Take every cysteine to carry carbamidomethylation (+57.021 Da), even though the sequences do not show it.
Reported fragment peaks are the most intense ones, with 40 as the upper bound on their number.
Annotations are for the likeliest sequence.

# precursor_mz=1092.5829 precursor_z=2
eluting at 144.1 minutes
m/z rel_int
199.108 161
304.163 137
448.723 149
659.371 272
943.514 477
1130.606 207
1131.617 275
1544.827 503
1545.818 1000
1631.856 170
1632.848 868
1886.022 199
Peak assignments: {"304.163": "y2 +ER", "659.371": "y5 +LIE", "1130.606": "y10", "1544.827": "y14", "1631.856": "y15 +S", "199.108": "b2 +TP", "1131.617": "y10 isotope"}
Hits:
* TPTPGVSPAFVSGIVDLIEER, probability 0.90
Modifications: none | Molecular formula: C98H158N24O32 | Intensity explained: 39% | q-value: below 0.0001 | Measured neutral mass: 2183.151 Da | Residues whose order the peaks leave open: T1-P2, T3-V6, P8-V11, S12-D16, L17-E19, E20-R21

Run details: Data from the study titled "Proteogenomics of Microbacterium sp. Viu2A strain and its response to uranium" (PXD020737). Sample organism: Microbacterium sp. Proteins separated briefly by SDS-PAGE, excised as polyacrylamide bands, trypsin-digested; peptides analysed by nanoLC-MS/MS on a Q Exactive HF with a 180-min gradient. Conditions of this sample: strain: Viu2A. The enzyme used for digestion was trypsin. Mass spectrometer: Q Exactive HF.